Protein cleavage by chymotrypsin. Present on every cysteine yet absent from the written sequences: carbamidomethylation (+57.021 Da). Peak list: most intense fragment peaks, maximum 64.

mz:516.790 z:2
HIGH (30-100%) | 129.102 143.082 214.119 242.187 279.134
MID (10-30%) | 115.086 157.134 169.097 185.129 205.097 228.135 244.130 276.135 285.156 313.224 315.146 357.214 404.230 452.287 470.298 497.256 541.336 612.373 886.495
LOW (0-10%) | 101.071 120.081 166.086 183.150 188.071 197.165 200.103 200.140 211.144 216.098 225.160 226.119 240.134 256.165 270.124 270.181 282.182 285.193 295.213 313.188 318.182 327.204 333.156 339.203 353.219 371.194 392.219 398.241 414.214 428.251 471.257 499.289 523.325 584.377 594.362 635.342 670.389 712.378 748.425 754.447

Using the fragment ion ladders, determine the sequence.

The uncharged mass of the precursor at m/z 516.790 (2+) is 1031.565 Da.

y series, C-terminal end first, starting from the mass of water plus a proton (19.018):
y2 279.134: +260.116 = a mass that would fit L/I + M(+15.99), or P + Y
y3 392.219: +113.085 = L/I
y5 635.342: +243.123 = a mass that would fit D + K, or R + S
y6 748.425: +113.083 = L/I
What is left from the last y ion to MH+: 284.15 = a mass that would fit Q + R

b ions, from the N-terminus, starting at a proton (1.007):
b2 143.082: +142.075 = a gap consistent with A + A
b3 214.119: +71.037 = A
b4 285.156: +71.037 = A
b5 398.241: +113.085 = L/I
b ion 754.447: +356.206 = an unread stretch
Taking water and the last b ion from MH+ leaves 260.12 = a mass that would fit L/I + M(+15.99), or P + Y

Result: [142.075 Da]AAL[243.123 Da]L[260.116 Da], incomplete where a mass is shown. Each L may be isoleucine.

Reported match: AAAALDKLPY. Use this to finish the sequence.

The gap of 142.075 is AA, calculated 142.074.
The gap of 243.123 is DK, calculated 243.122.
The gap of 260.116 is PY, calculated 260.116.
The whole peptide comes to 1031.565 Da, against 1031.565 measured.

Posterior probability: 99%
Peak labels:
ion	m/z
y2	279.13
b2	143.08
b3	214.12
a2	115.09
int. LDKL	470.30
int. LDK	357.21
b4	285.16
b8	754.45
int. AALD	371.19
y3	392.22
y5	635.34
b5	398.24
int. ALDK	428.25
y6	748.43
int. AAL	256.17
int. AAAL	327.20